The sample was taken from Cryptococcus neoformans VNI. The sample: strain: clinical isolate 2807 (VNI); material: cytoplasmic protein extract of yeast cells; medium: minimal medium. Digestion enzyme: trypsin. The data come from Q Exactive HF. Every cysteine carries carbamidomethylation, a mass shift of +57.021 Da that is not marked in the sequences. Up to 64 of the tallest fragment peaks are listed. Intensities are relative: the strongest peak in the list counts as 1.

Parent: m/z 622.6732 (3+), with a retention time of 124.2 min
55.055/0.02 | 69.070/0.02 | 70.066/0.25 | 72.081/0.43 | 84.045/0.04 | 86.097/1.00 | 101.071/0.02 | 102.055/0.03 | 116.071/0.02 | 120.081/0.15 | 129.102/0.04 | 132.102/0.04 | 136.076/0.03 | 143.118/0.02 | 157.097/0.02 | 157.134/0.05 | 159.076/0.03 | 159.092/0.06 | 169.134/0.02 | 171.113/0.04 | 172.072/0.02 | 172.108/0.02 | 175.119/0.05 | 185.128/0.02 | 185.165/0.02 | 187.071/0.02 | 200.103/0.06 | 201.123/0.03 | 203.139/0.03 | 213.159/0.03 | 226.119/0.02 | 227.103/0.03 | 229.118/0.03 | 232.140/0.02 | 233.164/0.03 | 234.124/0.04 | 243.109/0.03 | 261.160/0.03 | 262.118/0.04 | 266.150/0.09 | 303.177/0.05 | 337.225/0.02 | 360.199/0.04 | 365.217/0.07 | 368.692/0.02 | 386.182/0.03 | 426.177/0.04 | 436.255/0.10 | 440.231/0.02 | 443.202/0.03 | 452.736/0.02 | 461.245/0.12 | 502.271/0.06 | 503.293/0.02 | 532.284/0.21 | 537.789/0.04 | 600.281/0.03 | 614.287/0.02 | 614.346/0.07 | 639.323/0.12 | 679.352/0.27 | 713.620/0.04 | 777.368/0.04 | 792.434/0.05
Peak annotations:
175.119,y1 +R
360.199,y3 +NA
461.245,y4 +T
532.284,y5 +A
679.352,y6 +F
792.434,y7 +I
614.346,y12(2+)
200.103,b2 +QA
386.182,b3 +W
443.202,b4 +G
639.323,b6 +PV
426.177,b4-17
101.071,a1
172.108,a2
143.118,internal AV-28
157.134,internal AI-28
171.113,internal AV
185.128,internal AI
233.164,internal IF-28
261.160,internal IF
266.150,internal PPA
365.217,internal VPPA
436.255,internal PPAVA
440.231,internal WGPV
70.066,immonium P
72.081,immonium V
84.045,immonium Q-17
86.097,immonium L/I
120.081,immonium F
159.092,immonium W
Ranking:
1) QAWGPVPPAVAIFATNAR - 0.99
Mods: none
Molecular formula: C87H132N24O22
Intensity explained: 78%
Bond coverage: 10 of 17
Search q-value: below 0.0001
Protein: Amidohydrolase (CNAG_02151, J9VSS1)
Order not fixed by the main ion series: Q1-A2, P5-V6, P7-A11, N16-A17